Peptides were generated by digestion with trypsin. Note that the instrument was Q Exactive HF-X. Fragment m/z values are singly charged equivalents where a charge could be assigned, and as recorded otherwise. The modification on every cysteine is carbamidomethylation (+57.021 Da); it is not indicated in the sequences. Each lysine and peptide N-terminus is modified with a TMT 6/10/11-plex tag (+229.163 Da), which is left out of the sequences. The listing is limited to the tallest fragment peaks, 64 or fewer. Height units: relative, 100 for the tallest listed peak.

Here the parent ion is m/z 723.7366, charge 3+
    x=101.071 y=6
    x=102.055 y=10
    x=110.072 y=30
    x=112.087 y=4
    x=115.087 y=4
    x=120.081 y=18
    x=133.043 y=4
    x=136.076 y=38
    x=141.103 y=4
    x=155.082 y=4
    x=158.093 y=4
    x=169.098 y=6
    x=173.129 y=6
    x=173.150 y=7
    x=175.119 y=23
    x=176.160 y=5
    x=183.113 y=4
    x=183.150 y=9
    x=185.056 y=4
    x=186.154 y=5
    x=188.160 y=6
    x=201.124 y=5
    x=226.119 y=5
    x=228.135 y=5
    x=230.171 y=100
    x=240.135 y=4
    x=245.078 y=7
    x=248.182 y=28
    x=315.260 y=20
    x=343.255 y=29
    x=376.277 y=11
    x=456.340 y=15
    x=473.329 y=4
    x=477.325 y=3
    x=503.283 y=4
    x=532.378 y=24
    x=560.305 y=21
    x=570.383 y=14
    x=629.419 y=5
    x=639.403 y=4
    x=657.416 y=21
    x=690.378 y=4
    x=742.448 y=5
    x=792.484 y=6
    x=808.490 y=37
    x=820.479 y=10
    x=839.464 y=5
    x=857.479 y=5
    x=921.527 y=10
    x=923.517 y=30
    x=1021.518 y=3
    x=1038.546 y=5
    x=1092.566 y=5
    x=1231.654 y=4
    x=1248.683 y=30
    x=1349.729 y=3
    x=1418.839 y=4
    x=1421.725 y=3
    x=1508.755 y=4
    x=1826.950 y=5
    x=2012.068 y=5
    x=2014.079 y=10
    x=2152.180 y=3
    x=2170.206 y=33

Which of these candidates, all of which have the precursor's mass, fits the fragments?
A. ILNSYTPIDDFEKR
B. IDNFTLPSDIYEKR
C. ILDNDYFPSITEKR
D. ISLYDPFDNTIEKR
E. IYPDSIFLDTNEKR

Candidate A.

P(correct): 99%
Explained peaks: 102.06 Imm-E, 112.09 Imm-R-NH3, 120.08 Imm-F, 136.08 Imm-Y, 158.09 y1-NH3, 175.12 y1, 228.14 internal LN, 230.17 cleaved tag, 315.26 a1, 343.26 b1, 456.34 b2, 532.38 y2, 570.38 b3, 629.42 a4, 639.40 b4-H2O, 657.42 b4, 792.48 a5, 808.49 y4, 820.48 b5, 921.53 b6, 923.52 y5, 1021.52 y6-NH3, 1038.55 y6, 1231.65 y8-NH3, 1248.68 y8, 1349.73 y9, 1826.95 y13